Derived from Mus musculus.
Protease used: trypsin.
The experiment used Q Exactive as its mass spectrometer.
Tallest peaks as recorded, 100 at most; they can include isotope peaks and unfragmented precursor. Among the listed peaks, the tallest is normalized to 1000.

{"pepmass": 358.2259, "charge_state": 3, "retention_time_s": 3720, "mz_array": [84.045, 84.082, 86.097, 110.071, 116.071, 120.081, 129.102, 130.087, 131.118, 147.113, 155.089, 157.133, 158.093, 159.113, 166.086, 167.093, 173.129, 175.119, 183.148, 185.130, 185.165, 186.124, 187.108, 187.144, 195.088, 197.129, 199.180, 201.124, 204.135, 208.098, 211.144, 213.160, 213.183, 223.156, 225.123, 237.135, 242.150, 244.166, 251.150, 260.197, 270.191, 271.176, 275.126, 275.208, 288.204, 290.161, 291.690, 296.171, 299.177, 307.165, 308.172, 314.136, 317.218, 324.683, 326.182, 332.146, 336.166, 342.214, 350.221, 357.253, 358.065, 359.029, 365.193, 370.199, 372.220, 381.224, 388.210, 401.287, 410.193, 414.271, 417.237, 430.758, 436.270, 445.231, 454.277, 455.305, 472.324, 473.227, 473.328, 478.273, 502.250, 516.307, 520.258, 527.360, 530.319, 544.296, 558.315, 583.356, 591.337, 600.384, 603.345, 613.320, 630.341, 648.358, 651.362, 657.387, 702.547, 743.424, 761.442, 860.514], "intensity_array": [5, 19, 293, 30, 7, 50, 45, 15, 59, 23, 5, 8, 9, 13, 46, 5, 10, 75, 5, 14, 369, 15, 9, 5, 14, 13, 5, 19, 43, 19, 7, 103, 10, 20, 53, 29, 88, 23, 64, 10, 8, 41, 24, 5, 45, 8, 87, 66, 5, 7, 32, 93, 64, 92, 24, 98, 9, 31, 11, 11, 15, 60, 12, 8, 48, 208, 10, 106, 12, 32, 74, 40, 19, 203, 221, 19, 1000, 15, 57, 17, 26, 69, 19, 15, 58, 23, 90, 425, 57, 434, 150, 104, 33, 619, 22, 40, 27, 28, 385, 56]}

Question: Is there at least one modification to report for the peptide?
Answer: None to report.

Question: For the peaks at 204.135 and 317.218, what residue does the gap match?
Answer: The residue matching the gap of 113.083 is leucine or isoleucine (L/I), residue mass 113.084.

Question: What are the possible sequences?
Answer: VIVLGHHLGK
Probability: 0.99

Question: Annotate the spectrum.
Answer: 84.082: K-NH3 immonium, 86.097: L/I immonium, 110.071: H immonium, 129.102: y1-H2O+, 130.087: y1-NH3+, 147.113: y1+, 159.113: y3++, 185.165: a2+, 186.124: y2-H2O+, 187.108: y2-NH3+, 204.135: y2+, 213.160: b2+, 296.171: y5++, 308.172: int(LGH), 317.218: y3+, 324.683: y6++, 332.146: int(GHH), 381.224: y7++, 388.210: int(HHL), 430.758: y8++, 445.231: int(LGHH), 454.277: y4+, 591.337: y5+, 648.358: y6+, 761.442: y7+, 860.514: y8+

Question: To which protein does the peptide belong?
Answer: Hemoglobin subunit beta-2 (Hbb-b2, P02089), residues 112 to 121; the same sequence is also encoded elsewhere (other genes: 5).

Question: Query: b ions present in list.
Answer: b2.